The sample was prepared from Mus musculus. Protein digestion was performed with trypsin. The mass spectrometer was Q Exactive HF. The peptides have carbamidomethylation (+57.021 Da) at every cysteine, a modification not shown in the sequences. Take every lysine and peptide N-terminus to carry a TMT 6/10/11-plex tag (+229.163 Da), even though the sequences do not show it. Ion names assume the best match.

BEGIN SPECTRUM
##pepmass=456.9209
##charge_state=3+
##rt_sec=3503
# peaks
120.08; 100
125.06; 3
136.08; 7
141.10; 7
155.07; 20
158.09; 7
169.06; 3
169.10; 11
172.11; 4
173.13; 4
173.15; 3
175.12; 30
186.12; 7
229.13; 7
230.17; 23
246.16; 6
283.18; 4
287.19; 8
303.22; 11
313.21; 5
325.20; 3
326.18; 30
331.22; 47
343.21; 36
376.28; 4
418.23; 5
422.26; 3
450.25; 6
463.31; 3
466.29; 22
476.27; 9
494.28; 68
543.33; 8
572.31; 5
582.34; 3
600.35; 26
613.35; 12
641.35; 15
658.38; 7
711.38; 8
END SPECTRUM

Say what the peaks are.
120.08 = imm(F) | 494.28 = b2 | 331.22 = b1 | 343.21 = y3 | 326.18 = y3-NH3 | 175.12 = y1 | 600.35 = y6 | 230.17 = whole tag | 466.29 = a2 | 641.35 = b3 | 613.35 = a3 | 303.22 = a1 | 169.10 = int. PA | 476.27 = b2-H2O | 543.33 = y5 | 711.38 = y7-NH3 | 136.08 = imm(Y) | 158.09 = y1-NH3 | 229.13 = y2-NH3 | 141.10 = int. PA-CO | 246.16 = y2 | 172.11 = y3++ | 582.34 = y6-H2O | 325.20 = y3-H2O

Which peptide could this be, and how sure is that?
TYFQGSLPAR, 0.99

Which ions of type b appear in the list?
b1, b2 and b3.